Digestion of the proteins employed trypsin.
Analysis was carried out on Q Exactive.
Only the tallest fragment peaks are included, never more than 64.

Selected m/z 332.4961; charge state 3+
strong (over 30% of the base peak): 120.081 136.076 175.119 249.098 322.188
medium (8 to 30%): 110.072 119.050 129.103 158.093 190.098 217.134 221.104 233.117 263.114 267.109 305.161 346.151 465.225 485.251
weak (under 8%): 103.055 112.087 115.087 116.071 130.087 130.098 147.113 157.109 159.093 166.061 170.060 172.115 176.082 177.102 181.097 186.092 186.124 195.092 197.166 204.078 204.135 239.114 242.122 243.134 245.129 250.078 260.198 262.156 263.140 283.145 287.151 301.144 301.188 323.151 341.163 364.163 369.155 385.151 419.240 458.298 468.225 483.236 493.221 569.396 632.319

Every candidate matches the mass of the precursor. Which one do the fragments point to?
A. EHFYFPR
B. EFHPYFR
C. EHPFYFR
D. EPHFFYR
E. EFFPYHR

Selected: C, EHPFYFR. b and y ions with a match: 3 for A, 3 for B, 6 for C, 4 for D and 1 for E.

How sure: firm, 99%
Marked peaks: immonium H at 110.072 | immonium R-17 at 112.087 | immonium F at 120.081 | immonium Y at 136.076 | y1-18 at 157.109 | y1-17 at 158.093 | y1 at 175.119 | int PF-28 at 217.134 | a2 at 239.114 | int PF at 245.129 | b2-18 at 249.098 | b2 at 267.109 | y2-17 at 305.161 | y2 at 322.188 | b3-18 at 346.151 | b3 at 364.163 | y3-17 at 468.225 | y3 at 485.251 | b4-18 at 493.221 | y4 at 632.319